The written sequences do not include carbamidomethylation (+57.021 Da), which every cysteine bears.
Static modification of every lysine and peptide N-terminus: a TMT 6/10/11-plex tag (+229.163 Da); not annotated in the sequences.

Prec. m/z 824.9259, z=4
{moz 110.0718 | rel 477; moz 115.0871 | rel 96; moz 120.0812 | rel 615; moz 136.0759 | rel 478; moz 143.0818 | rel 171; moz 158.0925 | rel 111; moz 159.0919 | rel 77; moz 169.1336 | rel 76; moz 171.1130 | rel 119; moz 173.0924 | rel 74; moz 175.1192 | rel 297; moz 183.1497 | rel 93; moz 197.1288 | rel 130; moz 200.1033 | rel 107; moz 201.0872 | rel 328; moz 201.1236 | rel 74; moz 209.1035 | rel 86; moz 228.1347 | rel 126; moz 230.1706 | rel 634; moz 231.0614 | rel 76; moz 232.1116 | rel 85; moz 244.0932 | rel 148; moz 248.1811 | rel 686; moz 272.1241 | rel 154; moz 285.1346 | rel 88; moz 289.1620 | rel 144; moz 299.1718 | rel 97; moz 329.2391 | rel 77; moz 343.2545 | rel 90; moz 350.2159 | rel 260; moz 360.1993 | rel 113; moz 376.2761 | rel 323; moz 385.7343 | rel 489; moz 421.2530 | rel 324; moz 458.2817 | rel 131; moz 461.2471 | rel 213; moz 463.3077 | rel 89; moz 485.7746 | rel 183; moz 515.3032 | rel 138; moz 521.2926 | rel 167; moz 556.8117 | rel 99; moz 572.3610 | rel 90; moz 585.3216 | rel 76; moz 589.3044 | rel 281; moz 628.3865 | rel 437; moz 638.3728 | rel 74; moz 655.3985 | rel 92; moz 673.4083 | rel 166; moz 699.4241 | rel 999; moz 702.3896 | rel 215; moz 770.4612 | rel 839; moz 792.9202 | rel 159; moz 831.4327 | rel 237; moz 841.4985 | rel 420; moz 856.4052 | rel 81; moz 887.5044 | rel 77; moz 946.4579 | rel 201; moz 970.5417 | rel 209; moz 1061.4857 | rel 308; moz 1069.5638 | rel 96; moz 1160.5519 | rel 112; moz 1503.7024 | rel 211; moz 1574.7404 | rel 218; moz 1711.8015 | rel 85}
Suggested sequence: IDGLAAAEAAGAVVFHAGTNAVDDEIQTAGGR (0.99)
Chemical formula: C138[13C]4H227N40[15N]O49
Intensity explained: 67%
Cleavages seen: 21 of 31
From protein: Phosphoribosylamine--glycine ligase (purD, Q31PR4)
Observed mass: 3295.674 Da
Order not shown by the fragments: A9-F15, G18-A21
Fragment ions: H immonium 110.0718, int. AA-CO 115.0871, F immonium 120.0812, int. AA 143.0818, y1-NH3 158.0925, int. GL 171.1130, int. TA 173.0924, y1 175.1192, int. AAG 200.1033, int. AE 201.0872, int. HA 209.1035, int. GAV 228.1347, cleaved tag 230.1706, int. DD 231.0614, int. AAE 272.1241, int. FH 285.1346, y3 289.1620, int. AGAV 299.1718, b1 343.2545, y4 360.1993, b2 458.2817, y5 461.2471, b3 515.3032, y6 589.3044, b4 628.3865, b5 699.4241, y7 702.3896, b6 770.4612, y8 831.4327, b7 841.4985, y17++ 856.4052, y9 946.4579, b8 970.5417, y10 1061.4857, y11 1160.5519, y15 1503.7024, y16 1574.7404, y17 1711.8015

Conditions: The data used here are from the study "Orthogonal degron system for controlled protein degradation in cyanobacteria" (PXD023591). Species sampled: Synechococcus elongatus PCC 7942 = FACHB-805. The sample: strain: PCC 7942; method: TMT labelling, nanoLC-MS/MS Q Exactive HF-X, HCD DDA; mixed conditions: uninduced, 2 h induced, 4 h induced degron system (3 replicates each). Enzyme used for proteolysis: trypsin.